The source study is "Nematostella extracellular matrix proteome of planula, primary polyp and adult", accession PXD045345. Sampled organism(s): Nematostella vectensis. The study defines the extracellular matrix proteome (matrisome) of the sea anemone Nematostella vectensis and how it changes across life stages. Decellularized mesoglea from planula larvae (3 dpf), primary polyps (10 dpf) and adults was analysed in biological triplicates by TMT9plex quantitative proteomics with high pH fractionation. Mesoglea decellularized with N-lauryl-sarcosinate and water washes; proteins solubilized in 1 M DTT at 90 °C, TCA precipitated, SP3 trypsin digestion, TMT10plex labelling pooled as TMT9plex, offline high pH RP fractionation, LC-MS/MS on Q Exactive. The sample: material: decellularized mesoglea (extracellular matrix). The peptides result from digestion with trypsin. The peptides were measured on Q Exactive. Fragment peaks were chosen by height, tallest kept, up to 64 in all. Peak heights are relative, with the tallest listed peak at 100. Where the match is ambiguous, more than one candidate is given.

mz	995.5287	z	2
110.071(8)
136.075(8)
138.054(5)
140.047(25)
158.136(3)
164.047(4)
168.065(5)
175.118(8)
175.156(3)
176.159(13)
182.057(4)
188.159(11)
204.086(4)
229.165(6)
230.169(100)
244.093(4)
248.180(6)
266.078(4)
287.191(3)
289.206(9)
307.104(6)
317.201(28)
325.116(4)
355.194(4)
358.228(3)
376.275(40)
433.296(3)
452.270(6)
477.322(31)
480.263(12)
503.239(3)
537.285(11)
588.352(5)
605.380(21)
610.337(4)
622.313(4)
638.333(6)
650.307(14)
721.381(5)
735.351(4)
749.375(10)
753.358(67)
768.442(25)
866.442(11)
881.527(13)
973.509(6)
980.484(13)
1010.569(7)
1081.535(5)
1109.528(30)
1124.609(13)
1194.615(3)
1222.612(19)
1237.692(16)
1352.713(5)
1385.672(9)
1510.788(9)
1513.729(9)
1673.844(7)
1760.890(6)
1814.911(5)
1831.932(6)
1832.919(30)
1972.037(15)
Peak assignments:
mz,ion
376.28,y1
477.32,y2
605.38,y3
768.44,y4
881.53,y5
1010.57,y6
1124.61,y7
1237.69,y8
1352.71,y9
1510.79,y11
1673.84,y12
317.20,b1
480.26,b2
537.29,b3
638.33,b4
753.36,b5
866.44,b6
980.48,b7
1109.53,b8
1222.61,b9
1385.67,b10
1513.73,b11
588.35,y3-NH3
735.35,b5-H2O
289.21,a1
452.27,a2
610.34,a4
1081.54,a8
1194.62,a9
244.09,internal NE
136.08,imm. Y
230.17,whole tag
Peptide candidates:
1. [TMT6plex]-SYGTDINELYQTK[TMT6plex] | almost certain
Modifications: a TMT 6/10/11-plex tag on the N-terminus and a TMT 6/10/11-plex tag on K13
Formula: C83[13C]8H142N18[15N]2O29
Calculated monoisotopic mass: 1989.0461 Da
Precursor mass error: -1.6 ppm
Explained intensity: 70%
Organism: Nematostella vectensis
Specificity: one end was not made by the enzyme
Order not shown by the fragments: none